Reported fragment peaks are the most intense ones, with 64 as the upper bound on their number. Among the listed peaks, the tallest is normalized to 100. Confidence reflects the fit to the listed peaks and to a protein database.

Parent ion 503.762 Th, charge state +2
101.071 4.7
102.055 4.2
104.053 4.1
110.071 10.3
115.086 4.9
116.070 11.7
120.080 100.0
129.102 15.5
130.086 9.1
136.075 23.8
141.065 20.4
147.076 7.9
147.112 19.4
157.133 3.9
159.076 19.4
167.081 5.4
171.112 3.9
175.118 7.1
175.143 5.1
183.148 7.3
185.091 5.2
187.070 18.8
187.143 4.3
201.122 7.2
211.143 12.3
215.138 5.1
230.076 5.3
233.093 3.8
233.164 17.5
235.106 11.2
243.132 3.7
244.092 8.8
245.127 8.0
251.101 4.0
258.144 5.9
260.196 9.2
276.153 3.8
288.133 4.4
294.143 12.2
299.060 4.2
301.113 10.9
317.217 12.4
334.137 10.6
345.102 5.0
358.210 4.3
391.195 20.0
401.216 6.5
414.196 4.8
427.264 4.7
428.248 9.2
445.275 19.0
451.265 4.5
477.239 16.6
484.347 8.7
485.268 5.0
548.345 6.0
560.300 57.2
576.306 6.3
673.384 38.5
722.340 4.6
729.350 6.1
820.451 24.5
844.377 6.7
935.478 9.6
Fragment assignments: 101.071 imm Q, 120.080 imm F, 129.102 y1-H2O, 130.086 y1-NH3, 147.112 y1, 159.076 a2, 171.112 GL internal, 187.070 b2, 244.092 DQ internal, 260.196 y2, 301.113 DQG internal, 317.217 y3, 334.137 b3, 414.196 IDQG internal, 427.264 y4-H2O, 428.248 y4-NH3, 445.275 y4, 560.300 y5, 673.384 y6, 820.451 y7, 935.478 y8
Peptide candidates: {"ADFIDQGLK": 0.99}
Mods: none
Elemental formula: C45H71N11O15
Calculated monoisotopic mass: 1005.5131 Da
Intensity explained: 55%
Backbone bonds with an ion: 8 of 8
Source protein: Serine hydroxymethyltransferase (LOC116294984, A0A6P8HQA2)
Position in protein: 414-422
Measured neutral mass: 1005.509 Da
Specificity: one end was not made by the enzyme
Order taken from the database: none

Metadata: Species of origin: Actinia fragacea. Recorded for this sample: extract: SDT buffer protein extract, trypsin digest. Digestion enzyme: trypsin. The spectra come from Q Exactive HF, and fragmentation was by HCD.